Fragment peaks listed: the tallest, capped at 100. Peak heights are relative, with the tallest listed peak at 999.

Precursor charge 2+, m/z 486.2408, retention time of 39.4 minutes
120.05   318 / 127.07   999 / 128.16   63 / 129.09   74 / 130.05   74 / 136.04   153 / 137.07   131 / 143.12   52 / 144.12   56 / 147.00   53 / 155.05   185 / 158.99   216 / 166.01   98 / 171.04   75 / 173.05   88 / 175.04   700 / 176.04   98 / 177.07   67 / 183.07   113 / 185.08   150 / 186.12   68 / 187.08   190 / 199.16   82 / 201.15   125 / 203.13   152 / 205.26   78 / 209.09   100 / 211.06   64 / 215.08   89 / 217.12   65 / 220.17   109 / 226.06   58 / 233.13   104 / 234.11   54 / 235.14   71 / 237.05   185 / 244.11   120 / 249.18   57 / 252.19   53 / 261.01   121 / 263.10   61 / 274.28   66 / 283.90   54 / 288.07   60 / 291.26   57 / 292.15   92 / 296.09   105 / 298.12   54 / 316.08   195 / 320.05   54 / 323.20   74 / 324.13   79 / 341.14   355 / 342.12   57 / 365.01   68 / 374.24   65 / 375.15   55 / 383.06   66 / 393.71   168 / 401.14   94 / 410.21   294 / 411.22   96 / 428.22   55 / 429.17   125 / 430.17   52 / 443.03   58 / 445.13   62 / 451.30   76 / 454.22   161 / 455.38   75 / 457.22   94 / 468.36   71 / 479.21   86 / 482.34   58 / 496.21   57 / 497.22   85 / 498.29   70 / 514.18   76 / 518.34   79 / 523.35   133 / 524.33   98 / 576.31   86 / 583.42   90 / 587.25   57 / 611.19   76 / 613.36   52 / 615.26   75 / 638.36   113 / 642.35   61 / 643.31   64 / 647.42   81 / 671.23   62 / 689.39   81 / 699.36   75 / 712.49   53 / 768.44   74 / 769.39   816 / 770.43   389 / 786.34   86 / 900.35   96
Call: AMGEEIWK[Label:13C(6)15N(2)]
ID confidence: 99%
Theoretical neutral mass: 970.4674 Da | Precursor mass error: -0.3 ppm | Bonds covered: 6 of 7 | Precursor neutral mass: 970.467 Da | Order not shown by the fragments: G3-E4
Fragment annotation:
  155.05 y1
  158.99 immonium W
  175.04 a2
  185.08 b2-H2O
  203.13 b2
  292.15 y4^2
  323.20 y2-H2O
  324.13 y2-NH3
  341.14 y2
  454.22 y3
  583.42 y4
  769.39 y6
  770.43 y6 13C
  900.35 y7

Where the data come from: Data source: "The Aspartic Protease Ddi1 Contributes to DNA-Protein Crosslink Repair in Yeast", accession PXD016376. The biological material was derived from Saccharomyces cerevisiae. Experimental condition: material: chromatin fraction. Digest: trypsin. Data were collected with HCD fragmentation on Orbitrap Fusion. Fragments were measured at unit resolution, so match them within 0.5 m/z.